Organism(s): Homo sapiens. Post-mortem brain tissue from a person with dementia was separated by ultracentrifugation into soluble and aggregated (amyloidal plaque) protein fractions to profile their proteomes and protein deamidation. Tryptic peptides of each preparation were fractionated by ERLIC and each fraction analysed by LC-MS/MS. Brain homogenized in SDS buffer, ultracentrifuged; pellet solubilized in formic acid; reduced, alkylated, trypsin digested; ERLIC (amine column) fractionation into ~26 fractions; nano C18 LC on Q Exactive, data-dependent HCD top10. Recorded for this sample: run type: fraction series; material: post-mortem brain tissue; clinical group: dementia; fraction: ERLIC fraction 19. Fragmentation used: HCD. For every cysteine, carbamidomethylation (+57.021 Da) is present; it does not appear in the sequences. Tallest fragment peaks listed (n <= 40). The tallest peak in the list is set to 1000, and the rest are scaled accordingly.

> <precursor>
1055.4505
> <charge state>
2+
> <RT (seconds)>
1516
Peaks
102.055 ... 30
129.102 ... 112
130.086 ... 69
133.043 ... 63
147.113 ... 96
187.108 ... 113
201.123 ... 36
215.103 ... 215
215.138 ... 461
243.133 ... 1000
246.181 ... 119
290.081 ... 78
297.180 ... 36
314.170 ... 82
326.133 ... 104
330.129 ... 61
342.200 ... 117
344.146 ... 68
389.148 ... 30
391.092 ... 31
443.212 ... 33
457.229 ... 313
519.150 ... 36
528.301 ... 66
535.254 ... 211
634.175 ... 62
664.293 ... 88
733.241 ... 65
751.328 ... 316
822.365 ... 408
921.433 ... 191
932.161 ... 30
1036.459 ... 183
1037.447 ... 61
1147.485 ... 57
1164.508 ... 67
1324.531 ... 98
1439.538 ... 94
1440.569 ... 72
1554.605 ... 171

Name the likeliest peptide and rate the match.
LEVDVDDCQDVASECEVK - high

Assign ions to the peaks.
243.133,b2
215.138,a2
822.365,y7
751.328,y6
457.229,b4
215.103,int VD
535.254,y4
921.433,y8
1036.459,y9
1554.605,y13
246.181,y2
342.200,b3
187.108,int VD-28
129.102,y1-18
326.133,int EVD-18
147.113,y1
664.293,y5
314.170,int VDV
290.081,int EC
130.086,y1-17
344.146,int EVD
1164.508,y10
133.043,immonium C(cam)
330.129,int DVD
1147.485,y10-17
519.150,int DDCQ
443.212,int EVDV
391.092,int DDC
389.148,int CEV
102.055,immonium E